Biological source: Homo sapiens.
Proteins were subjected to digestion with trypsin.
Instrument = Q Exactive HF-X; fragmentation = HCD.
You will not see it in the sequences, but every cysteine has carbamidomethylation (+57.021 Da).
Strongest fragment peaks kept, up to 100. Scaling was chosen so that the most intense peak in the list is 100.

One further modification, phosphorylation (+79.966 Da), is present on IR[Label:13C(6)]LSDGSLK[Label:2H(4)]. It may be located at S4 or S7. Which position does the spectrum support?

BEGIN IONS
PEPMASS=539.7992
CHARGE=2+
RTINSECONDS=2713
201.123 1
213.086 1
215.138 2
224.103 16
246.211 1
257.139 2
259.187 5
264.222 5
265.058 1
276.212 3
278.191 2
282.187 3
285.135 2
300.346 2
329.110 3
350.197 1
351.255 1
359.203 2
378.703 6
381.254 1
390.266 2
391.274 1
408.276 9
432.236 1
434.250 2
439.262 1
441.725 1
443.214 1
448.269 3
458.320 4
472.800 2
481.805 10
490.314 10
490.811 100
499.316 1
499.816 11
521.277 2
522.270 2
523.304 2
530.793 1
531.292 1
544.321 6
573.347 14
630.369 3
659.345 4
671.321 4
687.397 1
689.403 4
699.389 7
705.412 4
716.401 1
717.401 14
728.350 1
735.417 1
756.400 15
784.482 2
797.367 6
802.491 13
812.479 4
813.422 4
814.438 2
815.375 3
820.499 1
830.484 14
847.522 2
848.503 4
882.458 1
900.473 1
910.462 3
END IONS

The site is S4: IR[Label:13C(6)]LS[Phospho]DGSLK[Label:2H(4)]. When tested against y4 at 408.276, y5 at 523.304 and b5 at 671.321, the placement at S4 holds and the placement at S7 does not.

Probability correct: 0.99
Peak annotations: internal SL 201.12, y2-H2O 246.21, b2-NH3 259.19, y2 264.22, b2 276.21, y3 351.26, b7-H3PO4^2 359.20, y4-H2O 390.27, y4 408.28, internal R[Label:13C(6)]LS[Phospho] 443.21, b4-H3PO4 458.32, prec-H3PO4^2 490.81, y5 523.30, prec-H2O^2 530.79, prec-H2O^2 M+1 531.29, b5-H3PO4 573.35, b6-H3PO4 630.37, b5 671.32, y7-H3PO4 705.41, b7-H3PO4 717.40, b6 728.35, b7-H2O 797.37, b7 815.38, b8-H3PO4 830.48